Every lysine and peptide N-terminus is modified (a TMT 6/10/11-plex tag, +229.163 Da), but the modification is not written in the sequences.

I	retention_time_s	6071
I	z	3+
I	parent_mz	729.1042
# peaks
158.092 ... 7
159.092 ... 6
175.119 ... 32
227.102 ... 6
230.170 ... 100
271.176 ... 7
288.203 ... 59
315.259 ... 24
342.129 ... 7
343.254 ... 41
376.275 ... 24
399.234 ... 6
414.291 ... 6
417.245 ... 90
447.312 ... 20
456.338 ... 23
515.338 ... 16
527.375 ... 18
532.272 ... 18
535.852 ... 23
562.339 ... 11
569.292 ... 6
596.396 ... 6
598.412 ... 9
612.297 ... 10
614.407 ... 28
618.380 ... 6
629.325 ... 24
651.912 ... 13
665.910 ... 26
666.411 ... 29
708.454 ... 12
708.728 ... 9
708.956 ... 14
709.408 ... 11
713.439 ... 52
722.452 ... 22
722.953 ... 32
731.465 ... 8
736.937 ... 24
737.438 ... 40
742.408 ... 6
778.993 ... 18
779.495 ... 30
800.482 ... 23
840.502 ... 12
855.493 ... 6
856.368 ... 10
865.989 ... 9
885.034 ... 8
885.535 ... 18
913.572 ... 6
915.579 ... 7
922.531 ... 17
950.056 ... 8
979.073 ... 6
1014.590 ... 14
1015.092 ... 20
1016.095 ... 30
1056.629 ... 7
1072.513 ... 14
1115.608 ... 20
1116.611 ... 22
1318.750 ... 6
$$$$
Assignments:
y1 +R 175.119
y2 +L 288.203
y3 +E 417.245
y4 +D 532.272
y5 +P 629.325
y6 +L 742.408
y7 +I 855.493
y9 +PY 1115.608
y10²⁺ +K 736.937
b1 +I 343.254
b2 +L 456.338
b3 +A 527.375
b4 +A 598.412
b5 +D 713.439
b6²⁺ +K 535.852
b8²⁺ +PY 665.910
b9²⁺ +I 722.452
b10²⁺ +L 778.993
b12²⁺ +PD 885.034
y1-NH3 158.092
y2-NH3 271.176
y3-H2O 399.234
y5-NH3 612.297
a1 315.259
internal-PDE 342.129
internal-KPY 618.380
internal-KPYI 731.465
cleaved tag 230.170
b8²⁺ M+1 666.411
b9²⁺ M+1 722.953
y10²⁺ M+1 737.438
b10²⁺ M+1 779.495
y9 M+1 1116.611
Proposed peptides:
- ILAADKPYILPDELR, 99%
Elemental formula: C96[13C]8H171N21[15N]2O27
Calculated monoisotopic mass: 2184.2924 Da
Intensity explained: 68%
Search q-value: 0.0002
Precursor neutral mass: 2184.291 Da
Residues the ladder does not order: P7-Y8

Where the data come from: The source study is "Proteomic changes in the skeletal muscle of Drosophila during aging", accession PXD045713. The material is from Drosophila melanogaster. Sample details: run type: fraction series; strain: w1118; material: thorax (skeletal muscle), male; mixed conditions: age 1 week and 8 weeks; fraction: 2. Digestion of the proteins employed trypsin. The peptide ions were fragmented by HCD; the mass spectrometer was Orbitrap Fusion.